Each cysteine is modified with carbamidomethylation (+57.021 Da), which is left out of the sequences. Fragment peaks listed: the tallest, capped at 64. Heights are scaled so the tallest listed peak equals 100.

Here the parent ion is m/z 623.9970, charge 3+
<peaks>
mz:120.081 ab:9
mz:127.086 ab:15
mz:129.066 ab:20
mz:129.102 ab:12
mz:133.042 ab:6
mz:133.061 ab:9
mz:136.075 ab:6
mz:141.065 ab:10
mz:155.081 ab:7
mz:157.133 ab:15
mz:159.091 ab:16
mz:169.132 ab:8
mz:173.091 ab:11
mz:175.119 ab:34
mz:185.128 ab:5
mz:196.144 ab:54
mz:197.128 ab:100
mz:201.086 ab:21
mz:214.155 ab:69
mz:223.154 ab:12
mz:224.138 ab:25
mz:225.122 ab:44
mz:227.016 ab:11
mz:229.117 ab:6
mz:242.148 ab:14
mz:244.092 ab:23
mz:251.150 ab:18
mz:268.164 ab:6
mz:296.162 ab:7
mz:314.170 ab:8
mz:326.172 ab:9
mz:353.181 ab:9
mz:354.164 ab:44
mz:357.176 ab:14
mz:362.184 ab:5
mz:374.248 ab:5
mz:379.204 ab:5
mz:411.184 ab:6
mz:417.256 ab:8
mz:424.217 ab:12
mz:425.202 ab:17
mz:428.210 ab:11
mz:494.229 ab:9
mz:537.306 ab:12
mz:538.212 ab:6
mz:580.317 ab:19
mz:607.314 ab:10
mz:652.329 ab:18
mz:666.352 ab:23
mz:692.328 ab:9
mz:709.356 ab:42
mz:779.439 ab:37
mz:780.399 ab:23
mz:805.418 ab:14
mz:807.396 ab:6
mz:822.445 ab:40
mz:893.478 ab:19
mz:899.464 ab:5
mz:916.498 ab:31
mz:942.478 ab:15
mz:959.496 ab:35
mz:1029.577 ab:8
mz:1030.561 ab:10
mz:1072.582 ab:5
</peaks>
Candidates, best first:
1. QLEAIDQLHLEYAK[Carbamyl]R [fairly confident]
Molecular formula: C82H132N24O26
Theoretical neutral mass: 1868.9745 Da
Bond coverage: 8 of 14
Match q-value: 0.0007
Residues whose order the peaks leave open: Q1-L2, E3-Q7, A13-K14
Ion assignments: 136.08 Y immonium, 157.13 internal-AI-CO, 173.09 internal-EA-CO, 175.12 y(1), 185.13 internal-AI, 201.09 internal-EA, 214.16 a(2), 223.15 internal-LH-CO, 224.14 b(2)-H2O, 225.12 b(2)-NH3, 229.12 internal-ID, 242.15 b(2), 244.09 internal-DQ, 251.15 internal-LH, 314.17 internal-LEA, 353.18 b(3)-H2O, 354.16 b(3)-NH3, 357.18 internal-IDQ, 379.20 internal-QLH, 417.26 y(3), 424.22 b(4)-H2O, 425.20 b(4)-NH3, 428.21 internal-AIDQ, 537.31 b(5)-H2O, 580.32 y(4), 652.33 b(6)-H2O, 692.33 y(5)-NH3, 709.36 y(5), 780.40 b(7)-H2O, 805.42 y(6)-NH3, 822.45 y(6), 893.48 b(8)-H2O, 942.48 y(7)-NH3, 959.50 y(7), 1072.58 y(8)

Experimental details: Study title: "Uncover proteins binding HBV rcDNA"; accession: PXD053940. Organism of origin: Homo sapiens. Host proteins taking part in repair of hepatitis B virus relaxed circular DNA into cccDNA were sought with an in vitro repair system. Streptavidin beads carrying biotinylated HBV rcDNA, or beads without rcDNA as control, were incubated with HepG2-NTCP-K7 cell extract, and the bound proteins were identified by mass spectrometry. Conditions of this sample: strain: HepG2-NTCP-K7; material: cell extract; time: 5 min; extract: streptavidin bead pull-down, urea elution. For digestion, trypsin was used. Peptides were fragmented with HCD and the spectra were recorded on Orbitrap Exploris 480.